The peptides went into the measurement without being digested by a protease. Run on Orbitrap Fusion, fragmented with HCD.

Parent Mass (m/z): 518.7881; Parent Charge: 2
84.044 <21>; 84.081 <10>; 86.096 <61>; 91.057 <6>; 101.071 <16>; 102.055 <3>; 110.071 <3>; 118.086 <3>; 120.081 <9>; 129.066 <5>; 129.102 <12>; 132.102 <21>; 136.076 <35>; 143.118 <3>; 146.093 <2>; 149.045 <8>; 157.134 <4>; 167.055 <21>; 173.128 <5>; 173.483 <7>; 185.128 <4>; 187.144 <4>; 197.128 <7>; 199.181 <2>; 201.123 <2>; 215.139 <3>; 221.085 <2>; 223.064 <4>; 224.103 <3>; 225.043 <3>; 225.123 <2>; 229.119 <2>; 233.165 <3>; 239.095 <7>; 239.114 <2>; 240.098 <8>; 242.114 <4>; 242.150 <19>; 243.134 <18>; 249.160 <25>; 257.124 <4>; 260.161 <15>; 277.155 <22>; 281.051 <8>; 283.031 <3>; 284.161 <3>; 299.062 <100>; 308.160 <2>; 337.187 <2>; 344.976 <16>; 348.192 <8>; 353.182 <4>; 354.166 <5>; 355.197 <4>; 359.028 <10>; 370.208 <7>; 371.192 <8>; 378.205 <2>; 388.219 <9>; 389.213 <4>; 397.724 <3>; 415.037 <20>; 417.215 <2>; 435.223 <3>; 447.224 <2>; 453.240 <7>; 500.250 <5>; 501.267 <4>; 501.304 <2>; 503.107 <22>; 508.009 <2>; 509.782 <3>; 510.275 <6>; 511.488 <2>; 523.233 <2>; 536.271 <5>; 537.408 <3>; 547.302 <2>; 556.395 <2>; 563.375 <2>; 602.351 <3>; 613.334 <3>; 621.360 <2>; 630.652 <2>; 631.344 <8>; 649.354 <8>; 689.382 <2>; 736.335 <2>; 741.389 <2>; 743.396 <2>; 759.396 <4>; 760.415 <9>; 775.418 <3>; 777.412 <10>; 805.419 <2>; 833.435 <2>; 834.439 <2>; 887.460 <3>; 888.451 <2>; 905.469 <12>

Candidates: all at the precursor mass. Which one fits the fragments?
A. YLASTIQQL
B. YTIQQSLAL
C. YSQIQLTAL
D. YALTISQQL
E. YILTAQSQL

Option A. For the b and y ions, the match counts are 14 for A, 4 for B, 3 for C, 8 for D and 6 for E.

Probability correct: 99%
Annotation: {"Imm-L/I": 86.096, "Imm-Y": 136.076, "a2": 249.160, "b2": 277.155, "y1": 132.102, "Imm-Q-NH3": 84.044, "y2-H2O": 242.150, "y2-NH3": 243.134, "Imm-Q": 101.071, "y2": 260.161, "b8": 905.469, "b7": 777.412, "y3": 388.219, "y7": 760.415, "b3": 348.192, "b6": 649.354, "y3-NH3": 371.192, "b6-H2O": 631.344, "y3-H2O": 370.208, "precursor-NH3++": 510.275, "b5": 536.271, "b7-H2O": 759.396, "precursor-H2O++": 509.782, "b4": 435.223, "b8-H2O": 887.460, "y5": 602.351, "y6": 689.382, "b8-NH3": 888.451, "y4": 501.304, "b4-H2O": 417.215, "a6": 621.360, "y7-NH3": 743.396}